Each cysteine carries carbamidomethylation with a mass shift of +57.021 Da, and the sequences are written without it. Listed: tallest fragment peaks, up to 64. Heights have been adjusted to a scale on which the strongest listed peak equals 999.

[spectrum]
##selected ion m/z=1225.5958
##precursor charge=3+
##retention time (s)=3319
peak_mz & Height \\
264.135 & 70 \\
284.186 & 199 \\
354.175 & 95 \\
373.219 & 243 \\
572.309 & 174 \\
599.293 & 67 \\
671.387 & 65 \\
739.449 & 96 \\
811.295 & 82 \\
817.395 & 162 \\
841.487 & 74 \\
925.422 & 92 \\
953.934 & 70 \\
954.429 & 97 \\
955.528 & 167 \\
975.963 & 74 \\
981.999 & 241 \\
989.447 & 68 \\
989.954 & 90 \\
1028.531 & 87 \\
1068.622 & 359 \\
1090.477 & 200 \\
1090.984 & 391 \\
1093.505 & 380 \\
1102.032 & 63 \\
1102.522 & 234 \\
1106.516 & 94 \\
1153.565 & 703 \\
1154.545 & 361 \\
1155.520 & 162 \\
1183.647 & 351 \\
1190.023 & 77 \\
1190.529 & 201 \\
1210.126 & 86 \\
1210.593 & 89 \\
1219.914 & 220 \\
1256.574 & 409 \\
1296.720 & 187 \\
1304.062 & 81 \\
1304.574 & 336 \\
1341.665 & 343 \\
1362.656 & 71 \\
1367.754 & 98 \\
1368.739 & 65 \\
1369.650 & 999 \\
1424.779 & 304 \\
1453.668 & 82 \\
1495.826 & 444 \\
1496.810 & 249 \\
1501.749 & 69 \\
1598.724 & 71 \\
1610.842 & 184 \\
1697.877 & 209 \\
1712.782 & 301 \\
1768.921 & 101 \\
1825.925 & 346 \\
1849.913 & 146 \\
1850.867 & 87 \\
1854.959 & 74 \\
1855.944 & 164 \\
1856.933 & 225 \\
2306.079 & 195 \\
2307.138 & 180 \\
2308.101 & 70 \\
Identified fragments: y3 +PTR = 373.219, y5 +AQ = 572.309, y6 +V = 671.387, y8 +AV = 841.487, y9 +N = 955.528, y10 +I = 1068.622, y11 +D = 1183.647, y12 +I = 1296.720, y13 +A = 1367.754, y14 +G = 1424.779, y15 +A = 1495.826, y16 +D = 1610.842, y17 +S = 1697.877, y18 +A = 1768.921, y19 +G = 1825.925, y20^2 +H = 981.999, y23 +PMD = 2306.079, y23^2 = 1153.565, y24^2 +I = 1210.126, b5 = 599.293, b7 +AF = 817.395, b9 +FE = 1093.505, b10 +Y = 1256.574, b11 +I = 1369.650, b14 +PMD = 1712.782, b15^2 +H = 925.422, b16^2 +G = 953.934, b17^2 +A = 989.447, b19^2 +SD = 1090.477, b22^2 +AGA = 1190.023, b24^2 +ID = 1304.062, a11 = 1341.665, prec-NH3^3 = 1219.914, b16^2 M+1 = 954.429, b17^2 M+1 = 989.954, b19^2 M+1 = 1090.984, b22^2 M+1 = 1190.529
Candidate: RNAEQAFFEYIPMDHGASDAGAIDINAVVAQPTR
Probability correct: 0.99
Mods: none; Matched intensity: 71%; Backbone bonds with an ion: 21 of 33; Source protein: Alkaline phosphatase (MXAN_1389, Q1DCH7); Location: 308-341; Organism: Myxococcus xanthus; Residues whose order the peaks leave open: R1-Q5, A6-F7, F8-E9, P12-D14, A27-V28, A30-Q31, P32-R34

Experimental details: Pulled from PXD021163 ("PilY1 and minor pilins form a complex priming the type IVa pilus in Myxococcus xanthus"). The specimen is from Myxococcus xanthus DK 1622. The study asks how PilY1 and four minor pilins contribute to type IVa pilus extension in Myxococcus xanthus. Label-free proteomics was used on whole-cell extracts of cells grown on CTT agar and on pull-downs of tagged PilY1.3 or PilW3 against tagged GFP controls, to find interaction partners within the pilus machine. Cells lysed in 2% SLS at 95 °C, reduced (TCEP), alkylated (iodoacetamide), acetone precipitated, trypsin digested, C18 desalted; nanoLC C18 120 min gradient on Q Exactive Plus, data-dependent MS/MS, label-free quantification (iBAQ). Sample details: strain: DK1622 derivative. enzyme=trypsin.